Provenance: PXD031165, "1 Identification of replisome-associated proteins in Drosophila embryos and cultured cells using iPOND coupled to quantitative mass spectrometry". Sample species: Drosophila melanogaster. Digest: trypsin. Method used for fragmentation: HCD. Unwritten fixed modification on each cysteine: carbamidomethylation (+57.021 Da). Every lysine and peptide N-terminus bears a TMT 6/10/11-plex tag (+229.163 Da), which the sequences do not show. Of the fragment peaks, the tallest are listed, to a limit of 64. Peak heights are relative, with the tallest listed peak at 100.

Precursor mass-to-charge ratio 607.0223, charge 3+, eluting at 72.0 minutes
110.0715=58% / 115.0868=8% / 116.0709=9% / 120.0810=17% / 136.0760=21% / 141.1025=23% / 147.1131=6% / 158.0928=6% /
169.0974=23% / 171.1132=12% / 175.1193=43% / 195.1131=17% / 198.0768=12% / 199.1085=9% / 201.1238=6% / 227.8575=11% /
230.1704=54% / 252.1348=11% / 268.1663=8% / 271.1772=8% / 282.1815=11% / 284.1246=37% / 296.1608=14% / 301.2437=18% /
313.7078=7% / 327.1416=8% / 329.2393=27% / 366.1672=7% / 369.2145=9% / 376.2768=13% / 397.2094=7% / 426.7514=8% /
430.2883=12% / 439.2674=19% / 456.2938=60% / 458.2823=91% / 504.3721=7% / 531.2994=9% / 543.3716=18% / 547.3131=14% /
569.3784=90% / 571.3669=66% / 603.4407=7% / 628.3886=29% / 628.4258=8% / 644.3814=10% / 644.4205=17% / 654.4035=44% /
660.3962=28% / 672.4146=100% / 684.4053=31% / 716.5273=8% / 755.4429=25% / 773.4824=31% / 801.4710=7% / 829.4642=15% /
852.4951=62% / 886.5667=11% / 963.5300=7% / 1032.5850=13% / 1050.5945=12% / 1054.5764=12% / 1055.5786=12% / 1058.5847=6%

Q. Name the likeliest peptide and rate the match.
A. VELTPPTPADIPAIR - near certain

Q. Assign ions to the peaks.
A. int. PA-CO = 141.1025, y1-NH3 = 158.0928, int. PA = 169.0974, int. TP-CO = 171.1132, y1 = 175.1193, int. PP = 195.1131, int. TP = 199.1085, cleaved tag = 230.1704, y2-NH3 = 271.1772, int. IPA = 282.1815, int. PAD = 284.1246, int. TPP = 296.1608, a1 = 301.2437, b1 = 329.2393, int. TPPT = 397.2094, y8++ = 426.7514, a2 = 430.2883, y4-NH3 = 439.2674, y4 = 456.2938, b2 = 458.2823, a3 = 543.3716, y5 = 569.3784, b3 = 571.3669, a4 = 644.4205, b4-H2O = 654.4035, b4 = 672.4146, y6 = 684.4053, y7 = 755.4429, y8 = 852.4951, y10-H2O = 1032.5850, y10 = 1050.5945

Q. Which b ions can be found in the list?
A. b1, b2, b3 and b4.

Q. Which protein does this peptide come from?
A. ATP synthase subunit g (ATPsynG, Q9VKM3), residues 32 to 46.

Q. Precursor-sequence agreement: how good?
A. Calculated m/z: 607.0224; error: -0.2 ppm.

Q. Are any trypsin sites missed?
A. Zero missed sites.